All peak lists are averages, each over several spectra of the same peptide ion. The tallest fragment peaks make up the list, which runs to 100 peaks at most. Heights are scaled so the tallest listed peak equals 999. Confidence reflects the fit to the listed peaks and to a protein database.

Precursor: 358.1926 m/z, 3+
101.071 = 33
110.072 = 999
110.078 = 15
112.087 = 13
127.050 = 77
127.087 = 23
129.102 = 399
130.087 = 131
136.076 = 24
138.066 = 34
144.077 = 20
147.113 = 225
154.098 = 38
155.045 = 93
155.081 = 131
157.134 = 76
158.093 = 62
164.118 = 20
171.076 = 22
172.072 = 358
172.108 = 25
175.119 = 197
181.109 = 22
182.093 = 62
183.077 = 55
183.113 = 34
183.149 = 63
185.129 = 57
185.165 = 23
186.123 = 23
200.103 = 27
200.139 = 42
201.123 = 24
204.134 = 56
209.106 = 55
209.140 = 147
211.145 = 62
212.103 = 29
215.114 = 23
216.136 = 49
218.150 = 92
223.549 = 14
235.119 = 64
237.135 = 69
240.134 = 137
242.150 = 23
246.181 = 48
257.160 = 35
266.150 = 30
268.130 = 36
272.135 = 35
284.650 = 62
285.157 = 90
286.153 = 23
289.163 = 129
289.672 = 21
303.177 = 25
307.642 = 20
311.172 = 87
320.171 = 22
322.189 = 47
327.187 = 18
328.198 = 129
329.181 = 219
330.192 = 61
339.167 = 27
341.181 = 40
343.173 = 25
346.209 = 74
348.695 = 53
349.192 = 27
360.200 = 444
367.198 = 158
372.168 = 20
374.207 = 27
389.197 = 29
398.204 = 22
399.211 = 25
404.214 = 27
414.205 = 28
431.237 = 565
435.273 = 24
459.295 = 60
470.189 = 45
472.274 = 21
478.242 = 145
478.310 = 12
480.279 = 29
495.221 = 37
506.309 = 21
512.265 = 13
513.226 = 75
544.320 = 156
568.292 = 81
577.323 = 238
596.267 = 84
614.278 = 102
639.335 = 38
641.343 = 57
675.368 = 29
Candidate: E[-18.0106]ASKDTLQAK
Confidence: very strong, 99%
Molecular formula: C45H77N13O17; Monoisotopic mass: 1071.5560 Da; Explained intensity: 24%; Bond coverage: 7 of 9; Species: Escherichia coli; Residues the ladder does not order: E1-A2, S3-K4
Ion assignments:
147.113 y1
218.150 y2
346.209 y3
459.295 y4
675.368 y6
183.077 b2
398.204 b4
513.226 b5
614.278 b6
307.642 b6^2
129.102 y1-H2O
130.087 y1-NH3
200.139 y2-H2O
201.123 y2-NH3
328.198 y3-H2O
329.181 y3-NH3
495.221 b5-H2O
596.267 b6-H2O
155.081 a2
101.071 immonium Q

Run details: The sample was taken from Escherichia coli. Fragmentation by HCD.